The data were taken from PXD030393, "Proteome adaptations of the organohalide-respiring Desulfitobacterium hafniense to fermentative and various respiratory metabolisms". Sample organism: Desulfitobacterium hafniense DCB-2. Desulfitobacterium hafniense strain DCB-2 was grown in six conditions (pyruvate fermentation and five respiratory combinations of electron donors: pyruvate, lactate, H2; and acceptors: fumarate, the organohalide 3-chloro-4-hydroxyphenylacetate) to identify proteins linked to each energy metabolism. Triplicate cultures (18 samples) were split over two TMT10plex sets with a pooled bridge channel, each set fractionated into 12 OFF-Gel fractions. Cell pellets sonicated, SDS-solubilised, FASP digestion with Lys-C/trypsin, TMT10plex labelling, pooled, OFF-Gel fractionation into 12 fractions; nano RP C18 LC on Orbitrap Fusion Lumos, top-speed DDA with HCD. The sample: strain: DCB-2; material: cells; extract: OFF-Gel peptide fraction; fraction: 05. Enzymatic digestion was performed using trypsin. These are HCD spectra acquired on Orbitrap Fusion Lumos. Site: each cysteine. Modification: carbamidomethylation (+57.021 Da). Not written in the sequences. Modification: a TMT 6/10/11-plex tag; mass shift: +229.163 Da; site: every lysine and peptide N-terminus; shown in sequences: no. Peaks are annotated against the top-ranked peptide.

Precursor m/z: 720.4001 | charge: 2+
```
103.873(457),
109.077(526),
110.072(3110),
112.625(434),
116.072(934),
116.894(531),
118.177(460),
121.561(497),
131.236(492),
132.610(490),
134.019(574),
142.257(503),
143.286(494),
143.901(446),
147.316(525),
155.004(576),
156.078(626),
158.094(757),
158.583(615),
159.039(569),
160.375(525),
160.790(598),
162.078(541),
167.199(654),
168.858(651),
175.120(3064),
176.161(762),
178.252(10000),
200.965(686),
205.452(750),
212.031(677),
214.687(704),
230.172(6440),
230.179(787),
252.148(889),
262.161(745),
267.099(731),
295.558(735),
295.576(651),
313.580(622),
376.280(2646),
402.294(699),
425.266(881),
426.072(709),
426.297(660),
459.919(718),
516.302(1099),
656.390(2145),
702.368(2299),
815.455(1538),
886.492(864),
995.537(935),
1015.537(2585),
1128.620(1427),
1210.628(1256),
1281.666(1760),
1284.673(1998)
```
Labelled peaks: y(1) = 175.12; y(3) = 425.27; y(9) = 995.54; b(3) = 516.30; b(5) = 702.37; b(6) = 815.46; b(7) = 886.49; b(8) = 1015.54; b(9) = 1128.62; y(1)-NH3 = 158.09; imm H = 110.07; tag ion = 230.17
Peptide matches:
1) TNAGELAELHR 99%
Calculated monoisotopic mass: 1438.7731 Da | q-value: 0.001 | From protein: Alpha-1,4 glucan phosphorylase (Dhaf_3199, B8G1G6) | Taxon: Desulfitobacterium hafniense | Precursor neutral mass: 1438.786 Da | Order not fixed by the main ion series: T1-N2, G4-E5